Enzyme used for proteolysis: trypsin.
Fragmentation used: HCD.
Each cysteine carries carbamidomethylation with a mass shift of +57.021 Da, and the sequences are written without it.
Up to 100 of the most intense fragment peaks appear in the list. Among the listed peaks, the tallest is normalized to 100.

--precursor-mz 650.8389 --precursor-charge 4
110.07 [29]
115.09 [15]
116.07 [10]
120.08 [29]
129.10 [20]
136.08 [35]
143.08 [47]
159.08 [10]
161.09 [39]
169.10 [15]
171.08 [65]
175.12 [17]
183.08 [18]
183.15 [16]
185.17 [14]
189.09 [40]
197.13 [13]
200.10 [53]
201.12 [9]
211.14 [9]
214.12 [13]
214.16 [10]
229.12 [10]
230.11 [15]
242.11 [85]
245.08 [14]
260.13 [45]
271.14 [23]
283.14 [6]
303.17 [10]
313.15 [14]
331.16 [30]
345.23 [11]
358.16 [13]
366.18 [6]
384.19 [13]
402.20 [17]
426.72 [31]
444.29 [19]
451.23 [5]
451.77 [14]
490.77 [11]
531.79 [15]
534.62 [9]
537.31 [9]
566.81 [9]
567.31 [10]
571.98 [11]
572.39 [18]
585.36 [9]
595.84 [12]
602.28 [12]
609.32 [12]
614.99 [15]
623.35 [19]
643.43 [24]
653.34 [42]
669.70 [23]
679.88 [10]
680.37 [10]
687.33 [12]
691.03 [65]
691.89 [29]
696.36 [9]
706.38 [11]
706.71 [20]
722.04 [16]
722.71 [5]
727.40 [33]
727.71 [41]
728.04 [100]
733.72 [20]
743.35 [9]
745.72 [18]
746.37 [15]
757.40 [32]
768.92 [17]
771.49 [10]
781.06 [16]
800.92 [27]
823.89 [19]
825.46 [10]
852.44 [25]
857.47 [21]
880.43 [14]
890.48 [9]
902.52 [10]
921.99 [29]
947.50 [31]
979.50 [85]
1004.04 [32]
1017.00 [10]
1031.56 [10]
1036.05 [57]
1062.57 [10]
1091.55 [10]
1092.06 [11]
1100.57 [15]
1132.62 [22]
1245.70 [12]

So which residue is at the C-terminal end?
Arginine, R.

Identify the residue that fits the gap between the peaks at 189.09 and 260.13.
The observed gap, 71.04, agrees with the residue mass of alanine (A), 71.04.

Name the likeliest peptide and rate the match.
TSAAAQLDELM[Oxidation]AHLTEMQAKVAVR
Match confidence: high

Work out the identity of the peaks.
110.07 is immonium H; 115.09 is AA-CO internal; 143.08 is AA internal; 159.08 is SA internal; 161.09 is a2; 171.08 is b2-H2O; 175.12 is y1; 189.09 is b2; 200.10 is AQ internal; 201.12 is LD-CO internal; 214.12 is AAA internal; 229.12 is LD internal; 230.11 is SAA internal; 242.11 is b3-H2O; 245.08 is DE internal; 260.13 is b3; 271.14 is AAQ internal; 303.17 is a4; 313.15 is b4-H2O; 331.16 is b4; 345.23 is y3; 358.16 is LDE internal; 384.19 is b5-H2O; 402.20 is b5; 444.29 is y4; 451.77 is y8²⁺; 566.81 is y10²⁺; 567.31 is y10²⁺ 13C; 571.98 is y15³⁺; 572.39 is y5; 614.99 is y16³⁺; 623.35 is y11²⁺; 643.43 is y6; 653.34 is y17³⁺; 691.03 is y18³⁺; 691.89 is y12²⁺; 727.40 is y13²⁺; 733.72 is y19³⁺; 757.40 is y20³⁺; 768.92 is y14-CH4SO²⁺; 771.49 is y7; 800.92 is y14²⁺; 825.46 is y15-CH4SO²⁺; 857.47 is y15²⁺; 902.52 is y8; 921.99 is y16²⁺; 947.50 is y17-CH4SO²⁺; 979.50 is y17²⁺; 1004.04 is y18-CH4SO²⁺; 1031.56 is y9; 1036.05 is y18²⁺; 1091.55 is y19-NH3²⁺; 1132.62 is y10; 1245.70 is y11

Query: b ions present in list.
b2, b3, b4 and b5.

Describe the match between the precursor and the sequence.
The computed m/z is 650.8347; the error is therefore +6.4 ppm.

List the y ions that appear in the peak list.
y1, y3, y4, y5, y6, y7, y8, y9, y10, y11, y12, y13, y14, y15, y16, y17, y18, y19 and y20.

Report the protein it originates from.
Leupaxin (LPXN, O60711), residues 87 to 110.